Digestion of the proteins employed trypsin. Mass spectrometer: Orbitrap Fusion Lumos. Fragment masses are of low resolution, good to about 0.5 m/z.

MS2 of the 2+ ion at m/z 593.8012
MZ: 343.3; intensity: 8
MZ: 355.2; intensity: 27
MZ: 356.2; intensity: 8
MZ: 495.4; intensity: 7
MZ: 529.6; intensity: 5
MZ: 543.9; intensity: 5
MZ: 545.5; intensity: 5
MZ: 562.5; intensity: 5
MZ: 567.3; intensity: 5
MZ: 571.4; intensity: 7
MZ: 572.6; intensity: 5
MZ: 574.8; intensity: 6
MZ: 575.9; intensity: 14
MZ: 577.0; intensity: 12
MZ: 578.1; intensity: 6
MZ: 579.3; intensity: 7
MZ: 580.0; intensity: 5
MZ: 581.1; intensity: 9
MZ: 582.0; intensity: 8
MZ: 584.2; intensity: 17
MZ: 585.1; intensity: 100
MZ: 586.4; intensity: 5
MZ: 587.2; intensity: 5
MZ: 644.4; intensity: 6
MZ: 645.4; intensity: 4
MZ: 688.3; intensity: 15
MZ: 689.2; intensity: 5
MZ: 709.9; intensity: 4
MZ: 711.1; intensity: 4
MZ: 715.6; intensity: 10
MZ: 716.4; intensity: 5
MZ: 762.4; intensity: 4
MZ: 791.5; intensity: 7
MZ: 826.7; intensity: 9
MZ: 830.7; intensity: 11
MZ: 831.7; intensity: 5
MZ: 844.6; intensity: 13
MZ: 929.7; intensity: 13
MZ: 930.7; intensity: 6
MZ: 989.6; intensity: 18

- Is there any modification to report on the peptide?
  None.

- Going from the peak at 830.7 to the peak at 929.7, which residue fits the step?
  The difference is 99.0, which corresponds to valine (V), residue mass 99.1.

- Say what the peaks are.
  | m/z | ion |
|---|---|
| 343.3 | y3+ +PVK |
| 644.4 | y6+ +GED |
| 715.6 | y7+ +A |
| 830.7 | y8+ +D |
| 929.7 | y9+ +V |
| 529.6 | y10++ +K |
| 844.6 | b8+ |
| 826.7 | b8-H2O+ |
| 585.1 | p-H2O++ |
| 716.4 | y7+ M+1 |
| 831.7 | y8+ M+1 |
| 930.7 | y9+ M+1 |

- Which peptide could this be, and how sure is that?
  EKVDAGEDPVK
Estimated probability: 99%

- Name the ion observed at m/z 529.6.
  The ion at m/z 529.6 is y10++, corresponding to the last 10 residues (KVDAGEDPVK), charge 2+.

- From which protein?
  3,4-dihydroxy-2-butanone kinase (SELMODRAFT_158935, D8SWF9), residues 517 to 527; number of other genes with the same peptide: 1.

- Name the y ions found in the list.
  y3, y6, y7, y8, y9 and y10.